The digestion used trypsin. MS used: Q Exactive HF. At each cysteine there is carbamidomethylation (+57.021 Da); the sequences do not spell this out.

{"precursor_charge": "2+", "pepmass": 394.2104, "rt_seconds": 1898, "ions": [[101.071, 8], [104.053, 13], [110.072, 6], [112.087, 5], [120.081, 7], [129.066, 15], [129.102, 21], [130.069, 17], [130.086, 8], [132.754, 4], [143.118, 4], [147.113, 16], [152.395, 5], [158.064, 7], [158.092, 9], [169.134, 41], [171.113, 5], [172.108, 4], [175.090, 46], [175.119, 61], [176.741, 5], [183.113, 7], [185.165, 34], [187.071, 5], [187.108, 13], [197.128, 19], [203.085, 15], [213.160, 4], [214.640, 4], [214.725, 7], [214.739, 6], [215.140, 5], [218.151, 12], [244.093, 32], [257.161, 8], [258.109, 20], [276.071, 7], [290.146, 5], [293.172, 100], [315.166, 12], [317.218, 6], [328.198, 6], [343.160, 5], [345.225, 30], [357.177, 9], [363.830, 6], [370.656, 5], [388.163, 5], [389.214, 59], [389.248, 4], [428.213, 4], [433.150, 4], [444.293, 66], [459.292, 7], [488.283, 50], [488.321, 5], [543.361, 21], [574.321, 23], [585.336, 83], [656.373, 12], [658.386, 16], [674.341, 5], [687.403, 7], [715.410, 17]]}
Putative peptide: MAPVVDR (99%)
Modified residues: none | Chemical formula: C33H58N10O10S | Calculated mass: 786.4058 Da | Error: +0.6 ppm | Explained intensity: 48% | Bond coverage: 6 of 6
Fragment annotation: y1+ (175.119) | y2+ (290.146) | y3+ (389.214) | y4+ (488.283) | y5+ (585.336) | y5++ (293.172) | y6+ (656.373) | b2+ (203.085) | y1-NH3+ (158.092) | a2+ (175.090) | internal PV-CO (169.134) | internal PV (197.128) | imm M (104.053) | imm R-NH3 (112.087)
Likely co-fragmented peptide: AGDVVAVR (2+, m/z 393.73): b2+ (129.066) | b3+ (244.093) | b4+ (343.160) | y3+ (345.225) | y4+ (444.293) | y5+ (543.361) | y6+ (658.386) | y7+ (715.410)